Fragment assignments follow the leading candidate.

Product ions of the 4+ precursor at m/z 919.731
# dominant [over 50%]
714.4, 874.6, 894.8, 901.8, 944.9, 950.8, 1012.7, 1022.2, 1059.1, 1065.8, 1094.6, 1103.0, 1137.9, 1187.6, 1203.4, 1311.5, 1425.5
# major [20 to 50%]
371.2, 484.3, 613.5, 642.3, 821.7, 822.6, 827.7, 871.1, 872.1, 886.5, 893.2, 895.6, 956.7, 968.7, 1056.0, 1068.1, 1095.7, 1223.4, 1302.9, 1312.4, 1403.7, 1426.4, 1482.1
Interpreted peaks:
| m/z | ion |
|---|---|
| 944.9 | y16(2+) |
| 714.4 | y6 |
| 1311.5 | b24(2+) |
| 1094.6 | y19(2+) |
| 1137.9 | y20(2+) |
| 1065.8 | y18(2+) |
| 1187.6 | y21(2+) |
| 1425.5 | y25(2+) or b26(2+) |
| 1203.4 | b22(2+) |
| 950.8 | y25(3+) |
| 484.3 | y4 |
| 821.7 | y14(2+) |
| 871.1 | y15(2+) |
| 1482.1 | b27(2+) |
| 956.7 | y8 |
| 827.7 | y7 |
| 642.3 | b6 |
| 613.5 | y5 |
| 371.2 | y3 |
| 968.7 | b18(2+) |
Likeliest peptide: GTIQELGQNQYAVSGEIFVVDRN(+0.98)TVEITELPVR
Confidence in the match: 0.90
Also possible: none
Modifications: deamidation on N23
Backbone bonds with an ion: 17 of 32
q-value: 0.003
Precursor neutral mass: 3674.895 Da
Order not fixed by the main ion series: G1-L6, G7-Q8, N9-A12, E16-I17, V20-R22, N23-T24, P31-R33

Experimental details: The origin of the sample is Homo sapiens. Recorded for this sample: strain: HEK293 (protein source); material: recombinant deubiquitinated TOP2B protein, gel band; treatment: none (ERK storage buffer); method: nano C18 LC-MS/MS, LTQ-Orbitrap Velos Pro, CID top-10. The proteins had been digested by trypsin. Precursors were fragmented using CID. The fragment scans are low resolution (about ±0.5 m/z).